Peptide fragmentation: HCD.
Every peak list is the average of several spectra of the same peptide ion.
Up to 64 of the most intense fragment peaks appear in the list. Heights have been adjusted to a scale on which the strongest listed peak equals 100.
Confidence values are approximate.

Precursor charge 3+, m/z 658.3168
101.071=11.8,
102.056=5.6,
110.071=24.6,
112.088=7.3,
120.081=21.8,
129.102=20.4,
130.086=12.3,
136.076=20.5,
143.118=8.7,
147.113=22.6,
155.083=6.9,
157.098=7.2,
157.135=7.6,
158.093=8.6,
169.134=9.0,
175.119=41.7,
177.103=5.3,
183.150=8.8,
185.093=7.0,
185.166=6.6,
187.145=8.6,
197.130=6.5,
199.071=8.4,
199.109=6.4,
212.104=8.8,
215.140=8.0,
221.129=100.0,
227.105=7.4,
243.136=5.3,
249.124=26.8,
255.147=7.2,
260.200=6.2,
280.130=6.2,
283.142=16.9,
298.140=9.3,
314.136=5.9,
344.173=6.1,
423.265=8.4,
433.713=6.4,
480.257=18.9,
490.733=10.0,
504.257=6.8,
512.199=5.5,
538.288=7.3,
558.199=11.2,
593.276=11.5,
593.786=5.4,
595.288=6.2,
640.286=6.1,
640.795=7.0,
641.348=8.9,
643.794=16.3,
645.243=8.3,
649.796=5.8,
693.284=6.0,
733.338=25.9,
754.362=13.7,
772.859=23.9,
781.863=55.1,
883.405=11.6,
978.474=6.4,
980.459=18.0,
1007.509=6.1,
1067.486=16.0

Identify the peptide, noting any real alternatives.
{"E[-18.0106]SVLPGGAIEGDRDDYAAR": "99%"}

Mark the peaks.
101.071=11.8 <?>,
102.056=5.6 <Imm-E>,
110.071=24.6 <?>,
112.088=7.3 <Imm-R-NH3>,
120.081=21.8 <?>,
129.102=20.4 <?>,
130.086=12.3 <?>,
136.076=20.5 <Imm-Y>,
143.118=8.7 <?>,
147.113=22.6 <?>,
155.083=6.9 <?>,
157.098=7.2 <?>,
157.135=7.6 <?>,
158.093=8.6 <y1-NH3>,
169.134=9.0 <?>,
175.119=41.7 <y1>,
177.103=5.3 <?>,
183.150=8.8 <?>,
185.093=7.0 <?>,
185.166=6.6 <?>,
187.145=8.6 <?>,
197.130=6.5 <?>,
199.071=8.4 <b2>,
199.109=6.4 <?>,
212.104=8.8 <PGG internal>,
215.140=8.0 <?>,
221.129=100.0 <?>,
227.105=7.4 <?>,
243.136=5.3 <?>,
249.124=26.8 <?>,
255.147=7.2 <?>,
260.200=6.2 <?>,
280.130=6.2 <b3-H2O>,
283.142=16.9 <PGGA internal>,
298.140=9.3 <b3>,
314.136=5.9 <?>,
344.173=6.1 <?>,
423.265=8.4 <?>,
433.713=6.4 <y7(2+)>,
480.257=18.9 <y4>,
490.733=10.0 <?>,
504.257=6.8 <?>,
512.199=5.5 <?>,
538.288=7.3 <?>,
558.199=11.2 <?>,
593.276=11.5 <?>,
593.786=5.4 <?>,
595.288=6.2 <y5>,
640.286=6.1 <?>,
640.795=7.0 <y11(2+)>,
641.348=8.9 <?>,
643.794=16.3 <?>,
645.243=8.3 <?>,
649.796=5.8 <?>,
693.284=6.0 <y6-NH3>,
733.338=25.9 <y14(2+)>,
754.362=13.7 <?>,
772.859=23.9 <y15-H2O(2+)>,
781.863=55.1 <y15(2+)>,
883.405=11.6 <?>,
978.474=6.4 <?>,
980.459=18.0 <?>,
1007.509=6.1 <?>,
1067.486=16.0 <?>

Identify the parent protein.
Aerobic glycerol-3-phosphate dehydrogenase (glpD, P13035), residues 383 to 401.